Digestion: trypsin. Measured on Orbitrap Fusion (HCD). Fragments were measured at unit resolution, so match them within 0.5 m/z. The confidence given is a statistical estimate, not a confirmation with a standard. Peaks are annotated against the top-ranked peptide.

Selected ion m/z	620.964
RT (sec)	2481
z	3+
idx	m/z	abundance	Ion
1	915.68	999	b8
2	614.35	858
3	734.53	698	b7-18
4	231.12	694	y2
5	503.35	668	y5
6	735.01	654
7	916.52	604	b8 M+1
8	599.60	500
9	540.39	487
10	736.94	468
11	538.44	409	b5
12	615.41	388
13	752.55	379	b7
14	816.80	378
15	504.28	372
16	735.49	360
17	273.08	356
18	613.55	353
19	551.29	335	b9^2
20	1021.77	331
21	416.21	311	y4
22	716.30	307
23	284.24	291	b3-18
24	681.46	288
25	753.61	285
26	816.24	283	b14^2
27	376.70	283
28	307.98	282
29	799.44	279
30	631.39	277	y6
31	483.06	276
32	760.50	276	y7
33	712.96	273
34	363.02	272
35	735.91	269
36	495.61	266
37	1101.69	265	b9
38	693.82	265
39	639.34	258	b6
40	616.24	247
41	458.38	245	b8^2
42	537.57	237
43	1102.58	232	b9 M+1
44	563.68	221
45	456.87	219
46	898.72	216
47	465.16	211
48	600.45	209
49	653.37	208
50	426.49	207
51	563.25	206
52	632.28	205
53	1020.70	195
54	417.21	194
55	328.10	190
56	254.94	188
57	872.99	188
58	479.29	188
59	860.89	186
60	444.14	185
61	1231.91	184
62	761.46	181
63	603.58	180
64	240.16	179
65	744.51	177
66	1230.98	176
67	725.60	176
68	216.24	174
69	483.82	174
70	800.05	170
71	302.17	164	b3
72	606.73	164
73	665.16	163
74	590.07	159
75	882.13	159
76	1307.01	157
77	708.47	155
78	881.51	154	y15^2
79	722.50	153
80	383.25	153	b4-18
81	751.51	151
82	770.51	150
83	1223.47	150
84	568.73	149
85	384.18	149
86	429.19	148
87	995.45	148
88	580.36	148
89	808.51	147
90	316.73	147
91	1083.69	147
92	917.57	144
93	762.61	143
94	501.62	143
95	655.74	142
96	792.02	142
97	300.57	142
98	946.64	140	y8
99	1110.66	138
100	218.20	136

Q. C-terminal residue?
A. It is aspartate (D).

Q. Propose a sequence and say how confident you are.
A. {"VSDVHTLYWEQSGKPD": "almost certain"}

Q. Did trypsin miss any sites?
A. No missed sites.

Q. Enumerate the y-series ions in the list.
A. y2, y4, y5, y6, y7, y8 and y15.

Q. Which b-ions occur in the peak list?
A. b3, b5, b6, b7, b8, b9 and b14.